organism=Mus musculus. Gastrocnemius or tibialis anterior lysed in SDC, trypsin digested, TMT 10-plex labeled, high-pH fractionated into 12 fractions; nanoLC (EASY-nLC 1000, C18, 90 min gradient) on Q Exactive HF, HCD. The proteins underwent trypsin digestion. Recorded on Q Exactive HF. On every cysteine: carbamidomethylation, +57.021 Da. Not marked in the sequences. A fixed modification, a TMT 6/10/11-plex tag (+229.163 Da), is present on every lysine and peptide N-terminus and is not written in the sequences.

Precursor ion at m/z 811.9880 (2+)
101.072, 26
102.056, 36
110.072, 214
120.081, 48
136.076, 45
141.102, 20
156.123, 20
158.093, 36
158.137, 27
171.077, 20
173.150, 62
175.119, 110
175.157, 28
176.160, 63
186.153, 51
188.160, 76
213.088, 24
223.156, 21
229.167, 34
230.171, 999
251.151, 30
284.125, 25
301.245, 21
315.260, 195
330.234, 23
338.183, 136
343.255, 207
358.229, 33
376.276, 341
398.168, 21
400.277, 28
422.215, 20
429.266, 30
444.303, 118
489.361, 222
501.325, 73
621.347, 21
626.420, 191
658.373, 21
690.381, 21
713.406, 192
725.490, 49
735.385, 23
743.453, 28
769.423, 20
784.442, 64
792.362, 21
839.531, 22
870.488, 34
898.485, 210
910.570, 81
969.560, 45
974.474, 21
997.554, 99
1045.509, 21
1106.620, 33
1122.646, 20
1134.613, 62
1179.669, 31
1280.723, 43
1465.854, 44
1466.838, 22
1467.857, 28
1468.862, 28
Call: ITGPDANVHLK, 99%
Mods: only the fixed ones | Calculated monoisotopic mass: 1621.9557 Da | Explained intensity: 74% | Backbone bonds with an ion: 9 of 10 | From protein: AHNAK nucleoprotein (Ahnak, E9Q616) | Protein positions: 4694-4704 | Protein's organism: Mus musculus | Residues whose order the peaks leave open: P4-D5
Assigned peaks:
y(1) +K	376.276
y(2) +L	489.361
y(3) +H	626.420
y(4) +V	725.490
y(5) +N	839.531
y(6) +A	910.570
y(8) +PD	1122.646
y(9) +G	1179.669
y(10) +T	1280.723
b(1) +I	343.255
b(2) +T	444.303
b(3) +G	501.325
b(5) +PD	713.406
b(6) +A	784.442
b(7) +N	898.485
b(8) +V	997.554
b(9) +H	1134.613
a(1)	315.260
a(7)	870.488
a(8)	969.560
a(9)	1106.620
internal PD	213.088
internal HL-CO	223.156
internal HL	251.151
internal PDA	284.125
internal PDAN	398.168
internal ANVH	422.215
H immonium	110.072
cleaved tag	230.171